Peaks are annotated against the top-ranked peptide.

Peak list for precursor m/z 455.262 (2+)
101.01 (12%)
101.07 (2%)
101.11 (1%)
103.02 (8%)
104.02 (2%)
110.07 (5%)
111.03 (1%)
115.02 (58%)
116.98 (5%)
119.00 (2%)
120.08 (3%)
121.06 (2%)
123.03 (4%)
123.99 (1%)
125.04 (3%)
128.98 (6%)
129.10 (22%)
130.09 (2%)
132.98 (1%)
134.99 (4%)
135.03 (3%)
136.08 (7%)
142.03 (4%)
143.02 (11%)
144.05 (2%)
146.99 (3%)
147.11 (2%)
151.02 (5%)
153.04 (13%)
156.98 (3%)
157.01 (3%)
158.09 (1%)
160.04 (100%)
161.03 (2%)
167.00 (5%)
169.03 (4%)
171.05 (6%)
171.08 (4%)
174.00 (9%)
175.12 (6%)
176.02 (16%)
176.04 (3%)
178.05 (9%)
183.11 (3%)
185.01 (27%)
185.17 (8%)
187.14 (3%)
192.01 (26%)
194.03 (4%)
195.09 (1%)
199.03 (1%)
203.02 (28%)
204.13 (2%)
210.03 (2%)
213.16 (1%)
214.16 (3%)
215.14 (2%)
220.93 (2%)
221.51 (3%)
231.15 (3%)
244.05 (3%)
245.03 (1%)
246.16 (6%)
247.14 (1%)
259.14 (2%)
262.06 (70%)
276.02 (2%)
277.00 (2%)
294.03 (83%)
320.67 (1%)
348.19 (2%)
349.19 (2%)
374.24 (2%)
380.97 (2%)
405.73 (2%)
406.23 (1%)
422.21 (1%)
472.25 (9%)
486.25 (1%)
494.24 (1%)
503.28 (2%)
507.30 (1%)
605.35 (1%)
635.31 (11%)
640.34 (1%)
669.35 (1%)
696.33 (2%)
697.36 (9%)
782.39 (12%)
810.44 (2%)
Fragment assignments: y1 at 147.11 | y2 at 204.13 | y4 at 374.24 | y5 at 503.28 | y6 at 640.34 | y6++ at 320.67 | y7 at 697.36 | y7++ at 349.19 | y8 at 810.44 | y8++ at 405.73 | b2 at 213.16 | y1-H2O at 129.10 | y1-NH3 at 130.09 | y5-NH3 at 486.25 | a2 at 185.17 | immonium K at 101.11 | immonium H at 110.07
First choice: VLGHEGLGK
P(correct): 0.90
Molecular formula: C40H68N12O12; Neutral mass: 908.509 Da; Residues the ladder does not order: G6-L7

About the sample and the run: Proteolysis was carried out with trypsin. Mass spectrometer: Orbitrap Fusion. Peaks come from MaxQuant's processed lists, in which most multiply charged fragments are given as 1+.